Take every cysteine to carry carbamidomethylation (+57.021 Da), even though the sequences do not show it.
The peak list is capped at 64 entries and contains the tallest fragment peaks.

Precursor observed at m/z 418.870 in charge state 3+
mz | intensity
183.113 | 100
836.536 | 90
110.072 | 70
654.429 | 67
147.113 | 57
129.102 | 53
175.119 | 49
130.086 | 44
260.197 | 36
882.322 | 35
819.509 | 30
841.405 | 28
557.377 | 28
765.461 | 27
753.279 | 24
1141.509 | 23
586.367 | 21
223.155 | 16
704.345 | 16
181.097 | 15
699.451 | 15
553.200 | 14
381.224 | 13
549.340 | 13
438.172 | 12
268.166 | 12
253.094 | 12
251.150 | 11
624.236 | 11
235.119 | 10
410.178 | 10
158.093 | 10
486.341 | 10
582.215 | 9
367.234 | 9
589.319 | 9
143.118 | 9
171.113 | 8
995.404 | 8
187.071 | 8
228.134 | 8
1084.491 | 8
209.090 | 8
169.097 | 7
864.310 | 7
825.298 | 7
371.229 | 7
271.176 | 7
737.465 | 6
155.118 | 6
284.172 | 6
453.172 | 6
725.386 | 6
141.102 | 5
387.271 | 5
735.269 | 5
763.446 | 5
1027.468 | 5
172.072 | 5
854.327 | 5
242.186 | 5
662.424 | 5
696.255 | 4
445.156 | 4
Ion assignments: 110.072 imm H, 147.113 y1+, 129.102 y1-H2O+, 130.086 y1-NH3+, 260.197 y2+, 841.405 y7+, 1141.509 y11+, 704.345 y6+, 589.319 y5+, 143.118 a2+, 171.113 b2+, 995.404 b10+, 228.134 b3+, 1084.491 y10+, 371.229 y3-H2O+, 453.172 internal EHDA, 1027.468 y9+, 172.072 internal GGG, 242.186 y2-H2O+, 445.156 internal DAEE
Peptide call: LGGGEHDAEELK (prob. 0.99)
Mods: none | Formula: C52H83N15O21 | Intensity explained: 34% | Neutral mass: 1253.588 Da | Stretches of unproven order: G4-E5, A8-E10

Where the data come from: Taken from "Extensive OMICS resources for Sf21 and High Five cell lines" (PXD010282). The study's record names Spodoptera frugiperda and Trichoplusia ni. Recorded for this sample: strain: Sf21; material: cells; extract: tryptic peptides, high pH reversed-phase prefractionated; method: MaxQuant Andromeda peak list, HCD FTMS. The enzyme used for digestion was trypsin. Fragment m/z values are singly charged equivalents where a charge could be assigned, and as recorded otherwise.